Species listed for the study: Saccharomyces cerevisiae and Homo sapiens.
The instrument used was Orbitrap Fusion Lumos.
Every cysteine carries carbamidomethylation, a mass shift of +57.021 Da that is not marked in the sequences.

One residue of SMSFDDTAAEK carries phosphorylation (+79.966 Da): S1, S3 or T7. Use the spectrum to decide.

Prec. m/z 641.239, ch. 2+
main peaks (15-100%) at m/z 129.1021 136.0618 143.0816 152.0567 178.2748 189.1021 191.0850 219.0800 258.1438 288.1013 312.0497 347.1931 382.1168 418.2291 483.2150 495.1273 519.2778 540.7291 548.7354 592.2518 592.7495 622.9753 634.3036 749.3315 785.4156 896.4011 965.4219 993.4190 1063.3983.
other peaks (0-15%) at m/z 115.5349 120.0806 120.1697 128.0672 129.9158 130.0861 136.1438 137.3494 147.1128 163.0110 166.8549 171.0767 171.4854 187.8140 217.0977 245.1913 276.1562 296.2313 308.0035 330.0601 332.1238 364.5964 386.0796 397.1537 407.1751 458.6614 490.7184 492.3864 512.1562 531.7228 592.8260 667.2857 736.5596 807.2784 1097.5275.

The answer is S3, corresponding to SMS(ph)FDDTAAEK. Ion(s) b2 at 219.0800 and y9 at 1063.3983: match for S3, no match for S1. Supporting ion data: y6 at 634.3036, y7 at 749.3315 and y8 at 896.4011. Fit: S3, not T7.

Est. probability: 99%
Fragment assignments: 147.1128 = y1 +K, 276.1562 = y2 +E, 347.1931 = y3 +A, 418.2291 = y4 +A, 519.2778 = y5 +T, 634.3036 = y6 +D, 749.3315 = y7 +D, 896.4011 = y8 +F, 1063.3983 = y9 +S(ph), 219.0800 = b2 +SM, 386.0796 = b3 +S(ph), 129.1021 = y1-H2O, 130.0861 = y1-NH3, 258.1438 = y2-H2O, 965.4219 = y9-H3PO4, 483.2150 = y9-H3PO4++, 548.7354 = y10-H3PO4++, 288.1013 = b3-H3PO4, 191.0850 = a2, 592.2518 = precursor-H3PO4++, 143.0816 = int(AA), 120.0806 = Imm-F, 592.7495 = precursor-H3PO4++ M+1